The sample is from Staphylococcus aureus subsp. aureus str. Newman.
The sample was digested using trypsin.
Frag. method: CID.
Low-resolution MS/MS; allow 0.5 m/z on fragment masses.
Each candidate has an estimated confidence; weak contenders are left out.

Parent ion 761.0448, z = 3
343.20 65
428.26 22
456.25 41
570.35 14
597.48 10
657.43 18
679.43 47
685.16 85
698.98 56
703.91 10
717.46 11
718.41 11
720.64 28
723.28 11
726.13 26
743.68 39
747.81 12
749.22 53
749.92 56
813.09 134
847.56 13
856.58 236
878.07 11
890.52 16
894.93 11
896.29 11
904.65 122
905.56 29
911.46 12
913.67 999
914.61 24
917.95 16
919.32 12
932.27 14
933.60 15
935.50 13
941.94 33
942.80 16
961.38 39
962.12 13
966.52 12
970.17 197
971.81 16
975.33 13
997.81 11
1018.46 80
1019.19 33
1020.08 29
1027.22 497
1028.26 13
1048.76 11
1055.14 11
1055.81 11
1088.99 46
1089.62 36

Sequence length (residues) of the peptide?
It has 21 residues.

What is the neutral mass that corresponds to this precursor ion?
2280.113 Da = 3 × (m/z − 1.00728).

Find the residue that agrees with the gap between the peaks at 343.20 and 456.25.
Subtraction gives 113.05, which matches the residue mass of leucine or isoleucine (L/I) (113.08).

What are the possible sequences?
DININSIDGGFSLEDLTHQGK[+8.0142]
Confidence: 0.99
Alternative assignments: nothing close

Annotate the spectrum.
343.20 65 b3+
428.26 22 none
456.25 41 b4+
570.35 14 none
597.48 10 none
657.43 18 none
679.43 47 none
685.16 85 y19+++
698.98 56 y13++
703.91 10 none
717.46 11 none
718.41 11 none
720.64 28 none
723.28 11 none
726.13 26 none
743.68 39 none
747.81 12 none
749.22 53 none
749.92 56 none
813.09 134 y15++
847.56 13 none
856.58 236 y16++
878.07 11 none
890.52 16 none
894.93 11 none
896.29 11 none
904.65 122 y17-H2O++
905.56 29 none
911.46 12 none
913.67 999 y17++
914.61 24 none
917.95 16 none
919.32 12 none
932.27 14 none
933.60 15 none
935.50 13 none
941.94 33 none
942.80 16 none
961.38 39 none
962.12 13 none
966.52 12 none
970.17 197 y18++
971.81 16 none
975.33 13 none
997.81 11 none
1018.46 80 y19-NH3++ or y19-H2O++
1019.19 33 none
1020.08 29 none
1027.22 497 y19++
1028.26 13 none
1048.76 11 none
1055.14 11 none
1055.81 11 none
1088.99 46 none
1089.62 36 none

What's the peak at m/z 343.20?
At m/z 343.20 the ion is b3+, which denotes the first 3 residues (DIN), charge 1+.